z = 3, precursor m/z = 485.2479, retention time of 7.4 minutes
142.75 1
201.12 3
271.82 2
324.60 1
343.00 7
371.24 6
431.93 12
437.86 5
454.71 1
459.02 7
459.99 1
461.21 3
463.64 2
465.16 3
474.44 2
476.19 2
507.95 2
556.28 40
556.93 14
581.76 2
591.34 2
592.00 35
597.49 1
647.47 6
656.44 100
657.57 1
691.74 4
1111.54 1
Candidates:
- AAEAPAADQPKQEK 90%
PTMs: none
Error: +0.7 ppm
Bonds covered: 4 of 13
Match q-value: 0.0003
Source protein: Peptidyl-prolyl cis-trans isomerase (Amuc_1282, B2URM2)
Residues the ladder does not order: P5-K14
Peak annotations: 656.44 -> y12^2, 556.28 -> y10^2, 592.00 -> y11^2, 431.93 -> y12-18^3, 343.00 -> b4, 371.24 -> y10^3, 437.86 -> y12^3, 691.74 -> y13^2, 271.82 -> b3

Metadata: Taxonomy: Akkermansia muciniphila ATCC BAA-835. Recorded for this sample: strain: Muc T (ATCC BAA-835); material: cells; genotype: wild type; medium: basal medium with 0.5% purified mucin; time: 15 h. Digestion enzyme: trypsin. Measured on LTQ Orbitrap (CID). Fragments were measured at unit resolution, so match them within 0.5 m/z.